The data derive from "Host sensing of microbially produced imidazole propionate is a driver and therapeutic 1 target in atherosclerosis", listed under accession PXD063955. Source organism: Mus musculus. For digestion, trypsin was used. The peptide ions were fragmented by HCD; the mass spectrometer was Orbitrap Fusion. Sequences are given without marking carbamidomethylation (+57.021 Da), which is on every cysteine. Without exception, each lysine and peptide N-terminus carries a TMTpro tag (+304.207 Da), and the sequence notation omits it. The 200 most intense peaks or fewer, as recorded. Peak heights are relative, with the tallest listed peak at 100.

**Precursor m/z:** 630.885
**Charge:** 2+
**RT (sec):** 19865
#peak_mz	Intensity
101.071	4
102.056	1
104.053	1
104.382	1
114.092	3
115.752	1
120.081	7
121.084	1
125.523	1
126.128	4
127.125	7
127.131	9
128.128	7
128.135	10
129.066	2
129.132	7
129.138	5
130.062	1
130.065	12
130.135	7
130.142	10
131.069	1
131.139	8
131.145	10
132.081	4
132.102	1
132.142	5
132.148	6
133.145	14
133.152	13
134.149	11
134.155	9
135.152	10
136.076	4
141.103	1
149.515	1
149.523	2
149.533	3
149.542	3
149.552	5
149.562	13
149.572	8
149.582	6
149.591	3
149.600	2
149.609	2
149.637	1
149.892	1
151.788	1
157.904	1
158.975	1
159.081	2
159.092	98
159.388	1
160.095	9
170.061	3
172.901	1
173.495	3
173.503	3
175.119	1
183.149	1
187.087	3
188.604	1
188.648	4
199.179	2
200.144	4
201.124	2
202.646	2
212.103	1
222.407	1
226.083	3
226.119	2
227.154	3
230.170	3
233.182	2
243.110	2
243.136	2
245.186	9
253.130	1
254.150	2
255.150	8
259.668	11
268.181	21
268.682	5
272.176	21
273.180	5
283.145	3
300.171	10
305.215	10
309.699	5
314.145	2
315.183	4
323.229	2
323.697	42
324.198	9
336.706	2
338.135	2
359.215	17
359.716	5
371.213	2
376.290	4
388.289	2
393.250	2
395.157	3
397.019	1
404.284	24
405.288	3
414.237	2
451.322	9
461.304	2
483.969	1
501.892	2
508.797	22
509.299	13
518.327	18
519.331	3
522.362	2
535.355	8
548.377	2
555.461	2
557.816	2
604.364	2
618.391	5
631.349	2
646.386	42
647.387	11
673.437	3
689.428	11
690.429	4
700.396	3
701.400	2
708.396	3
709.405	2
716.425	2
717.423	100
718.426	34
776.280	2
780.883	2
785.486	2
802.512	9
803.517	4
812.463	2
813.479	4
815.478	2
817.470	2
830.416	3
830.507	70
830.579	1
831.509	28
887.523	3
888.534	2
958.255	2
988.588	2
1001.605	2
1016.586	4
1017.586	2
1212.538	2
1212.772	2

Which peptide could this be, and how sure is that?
{"VNQAIWLL": "99%"}

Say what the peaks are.
717.423  b_4
159.092  imm W
830.507  b_5
646.386  b_3
718.426  b_4 M+1
831.509  b_5 M+1
404.284  b_1
272.176  int. IW-CO
518.327  b_2
133.145  reporter
133.152  reporter
689.428  a_4
134.149  reporter
647.387  b_3 M+1
135.152  reporter
300.171  int. IW
305.215  intact tag
128.135  reporter
131.145  reporter
130.142  reporter
245.186  y_2
160.095  imm W M+1
802.512  a_5
134.155  reporter
127.131  reporter
131.139  reporter
129.132  reporter
130.135  reporter
127.125  reporter
128.128  reporter
132.148  reporter
132.142  reporter
273.180  int. IW-CO M+1
129.138  reporter
618.391  a_3
1016.586  b_6
376.290  a_1
126.128  reporter
101.071  imm Q
690.429  a_4 M+1
813.479  b_5-NH3
803.517  a_5 M+1
114.092  y_1-H2O
700.396  b_4-NH3
519.331  b_2 M+1
405.288  b_1 M+1
988.588  a_6
1017.586  b_6 M+1
701.400  b_4-NH3 M+1
314.145  int. NQA
243.110  int. NQ